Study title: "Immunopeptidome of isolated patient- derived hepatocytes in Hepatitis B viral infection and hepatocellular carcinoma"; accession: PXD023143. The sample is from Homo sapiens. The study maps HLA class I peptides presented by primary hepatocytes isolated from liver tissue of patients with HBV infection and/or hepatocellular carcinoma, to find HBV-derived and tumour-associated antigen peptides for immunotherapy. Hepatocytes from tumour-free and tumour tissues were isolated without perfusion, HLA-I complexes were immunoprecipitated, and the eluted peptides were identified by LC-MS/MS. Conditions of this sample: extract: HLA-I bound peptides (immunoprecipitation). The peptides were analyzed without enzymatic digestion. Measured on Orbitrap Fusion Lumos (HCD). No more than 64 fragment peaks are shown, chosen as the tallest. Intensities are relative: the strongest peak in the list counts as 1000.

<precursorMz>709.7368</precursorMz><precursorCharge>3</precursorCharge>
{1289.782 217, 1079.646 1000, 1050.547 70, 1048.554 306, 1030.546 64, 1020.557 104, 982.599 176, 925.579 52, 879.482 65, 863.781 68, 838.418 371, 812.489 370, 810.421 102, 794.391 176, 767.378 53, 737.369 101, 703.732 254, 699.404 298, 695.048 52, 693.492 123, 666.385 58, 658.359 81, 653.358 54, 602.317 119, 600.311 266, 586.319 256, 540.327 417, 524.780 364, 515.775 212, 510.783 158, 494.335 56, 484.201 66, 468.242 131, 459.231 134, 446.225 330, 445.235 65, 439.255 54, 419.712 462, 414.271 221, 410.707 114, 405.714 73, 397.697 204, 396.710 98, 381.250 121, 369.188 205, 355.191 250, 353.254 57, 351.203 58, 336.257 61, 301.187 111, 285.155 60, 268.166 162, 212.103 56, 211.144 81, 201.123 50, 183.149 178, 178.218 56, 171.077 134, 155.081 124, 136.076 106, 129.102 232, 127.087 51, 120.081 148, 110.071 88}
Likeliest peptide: RSLQDHTPLPGIIIGDIGPK
Match confidence: secure
Molecular formula: C95H159N27O28
Calculated mass: 2126.1848 Da
Mass error: +1.8 ppm
Backbone bonds with an ion: 12 of 19
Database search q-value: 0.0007
Species: Homo sapiens
Measured neutral mass: 2126.189 Da
Residues the ladder does not order: R1-D5, G15-D16, G18-K20
Ions assigned:
{1289.782 217 "y13", 1079.646 1000 "y11", 1050.547 70 "?", 1048.554 306 "b9", 1030.546 64 "b9-H2O", 1020.557 104 "a9", 982.599 176 "y10", 925.579 52 "y9", 879.482 65 "?", 863.781 68 "?", 838.418 371 "b7", 812.489 370 "y8", 810.421 102 "a7", 794.391 176 "?", 767.378 53 "?", 737.369 101 "b6", 703.732 254 "precursor-H2O+++", 699.404 298 "y7", 695.048 52 "?", 693.492 123 "?", 666.385 58 "?", 658.359 81 "b12++", 653.358 54 "?", 602.317 119 "?", 600.311 266 "b5", 586.319 256 "y6", 540.327 417 "y11++", 524.780 364 "b9++", 515.775 212 "b9-H2O++", 510.783 158 "?", 494.335 56 "int(PGIII)", 484.201 66 "?", 468.242 131 "b8++", 459.231 134 "b8-H2O++", 446.225 330 "?", 445.235 65 "?", 439.255 54 "?", 419.712 462 "b7++", 414.271 221 "y4", 410.707 114 "b7-H2O++", 405.714 73 "?", 397.697 204 "?", 396.710 98 "?", 381.250 121 "int(LPGI)", 369.188 205 "b6++", 355.191 250 "?", 353.254 57 "?", 351.203 58 "?", 336.257 61 "?", 301.187 111 "y3", 285.155 60 "?", 268.166 162 "int(LPG)", 212.103 56 "?", 211.144 81 "int(PL)", 201.123 50 "int(SL)", 183.149 178 "int(PL-CO)", 178.218 56 "?", 171.077 134 "?", 155.081 124 "int(PG)", 136.076 106 "?", 129.102 232 "y1-H2O", 127.087 51 "int(PG-CO)", 120.081 148 "?", 110.071 88 "immonium H"}